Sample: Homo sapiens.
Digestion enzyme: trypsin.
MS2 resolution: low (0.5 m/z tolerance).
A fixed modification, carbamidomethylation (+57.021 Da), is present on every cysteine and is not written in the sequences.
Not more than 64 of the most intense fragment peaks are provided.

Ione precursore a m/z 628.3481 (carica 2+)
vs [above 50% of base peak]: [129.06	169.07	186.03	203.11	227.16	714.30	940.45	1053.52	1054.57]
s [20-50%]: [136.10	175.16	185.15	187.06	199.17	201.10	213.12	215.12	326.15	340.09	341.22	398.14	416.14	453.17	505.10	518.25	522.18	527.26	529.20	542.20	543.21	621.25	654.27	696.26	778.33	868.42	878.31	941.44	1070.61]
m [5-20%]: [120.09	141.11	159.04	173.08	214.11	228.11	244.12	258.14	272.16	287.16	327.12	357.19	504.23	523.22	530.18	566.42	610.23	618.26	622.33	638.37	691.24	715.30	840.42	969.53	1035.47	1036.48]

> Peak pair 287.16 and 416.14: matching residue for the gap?
That is a gap of 128.98, so it matches glutamate (E) (residue mass 129.04).

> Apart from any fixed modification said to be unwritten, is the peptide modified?
No, there is none to report.

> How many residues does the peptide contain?
Residues: 12.

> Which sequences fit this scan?
  GQTEGKIPELLA	99%

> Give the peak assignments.
203.11 -> y2 | 542.20 -> y5 | 840.42 -> y8 | 969.53 -> y9 | 1070.61 -> y10 | 186.03 -> b2 | 287.16 -> b3 | 416.14 -> b4 | 714.30 -> b7 | 940.45 -> b9 | 1053.52 -> b10 | 185.15 -> y2-H2O | 169.07 -> b2-NH3 | 398.14 -> b4-H2O | 696.26 -> b7-H2O | 1035.47 -> b10-H2O | 715.30 -> b7 isotope | 941.44 -> b9 isotope | 1054.57 -> b10 isotope

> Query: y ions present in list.
y2, y5, y8, y9 and y10.

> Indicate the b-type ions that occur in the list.
b2, b3, b4, b7, b9 and b10.

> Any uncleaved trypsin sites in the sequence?
The chain stayed uncut after K6, which makes 1.

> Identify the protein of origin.
Leukocyte elastase inhibitor (SERPINB1, P30740), residues 138 to 149.